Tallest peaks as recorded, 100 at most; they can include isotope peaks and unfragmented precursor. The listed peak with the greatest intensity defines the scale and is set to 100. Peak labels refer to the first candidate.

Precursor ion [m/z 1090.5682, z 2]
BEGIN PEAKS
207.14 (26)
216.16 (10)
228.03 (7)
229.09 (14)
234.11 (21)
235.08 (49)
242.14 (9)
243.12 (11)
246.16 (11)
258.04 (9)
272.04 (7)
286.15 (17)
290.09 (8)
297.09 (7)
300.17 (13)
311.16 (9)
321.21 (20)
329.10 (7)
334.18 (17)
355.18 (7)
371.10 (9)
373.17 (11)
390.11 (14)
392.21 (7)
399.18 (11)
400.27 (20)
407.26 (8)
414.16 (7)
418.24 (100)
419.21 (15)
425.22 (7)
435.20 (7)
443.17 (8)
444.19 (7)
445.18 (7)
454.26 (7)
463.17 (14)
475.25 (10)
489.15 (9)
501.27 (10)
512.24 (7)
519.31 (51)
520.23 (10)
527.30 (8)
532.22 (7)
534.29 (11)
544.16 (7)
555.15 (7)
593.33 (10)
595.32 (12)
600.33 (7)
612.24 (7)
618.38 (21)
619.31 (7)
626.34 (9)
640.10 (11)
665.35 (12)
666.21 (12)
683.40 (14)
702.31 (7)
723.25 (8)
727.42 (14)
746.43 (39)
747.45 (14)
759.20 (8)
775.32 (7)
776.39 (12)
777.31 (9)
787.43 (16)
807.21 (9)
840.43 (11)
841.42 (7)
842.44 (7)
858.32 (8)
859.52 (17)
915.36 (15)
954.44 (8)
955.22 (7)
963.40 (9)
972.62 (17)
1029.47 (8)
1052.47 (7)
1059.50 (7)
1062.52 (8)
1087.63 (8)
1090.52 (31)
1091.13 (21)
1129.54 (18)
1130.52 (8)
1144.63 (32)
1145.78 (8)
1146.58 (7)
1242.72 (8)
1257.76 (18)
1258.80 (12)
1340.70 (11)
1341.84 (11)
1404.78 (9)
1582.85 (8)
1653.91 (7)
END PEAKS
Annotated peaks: 234.11 y2, 321.21 y3, 418.24 y4, 519.31 y5, 618.38 y6, 746.43 y7, 859.52 y8, 972.62 y9, 1087.63 y10, 1144.63 y11, 1257.76 y12, 1404.78 y13, 235.08 b2, 334.18 b3, 463.17 b4, 534.29 b5, 776.39 b7, 216.16 y2-H2O, 400.27 y4-H2O, 501.27 y5-H2O, 600.33 y6-H2O, 842.44 y8-NH3, 445.18 b4-H2O, 207.14 a2, 435.20 a4, 419.21 y4 iso1, 520.23 y5 iso1, 619.31 y6 iso1, 747.45 y7 iso1, 1145.78 y11 iso1, 1258.80 y12 iso1
Proposed sequence: AYVEANQM(+15.99)LGDLIKVTPSSK
Estimated probability: 99%
PTMs: oxidation on M8
Matched intensity: 48%
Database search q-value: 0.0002
Taxon: Homo sapiens

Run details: Sample organism: Homo sapiens. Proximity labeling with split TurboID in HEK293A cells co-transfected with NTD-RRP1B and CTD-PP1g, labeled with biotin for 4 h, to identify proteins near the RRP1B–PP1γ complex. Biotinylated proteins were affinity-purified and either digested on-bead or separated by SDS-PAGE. Sample details: strain: HEK293A; material: cells; genotype: co-transfected NTD-RRP1B and CTD-PP1g split TurboID; treatment: biotin labeling; time: 4 h biotin labeling; extract: streptavidin affinity purification, on-bead digestion. Digested with trypsin. The instrument was LTQ Orbitrap, and the fragmentation method was HCD. Low-resolution MS/MS; allow 0.5 m/z on fragment masses.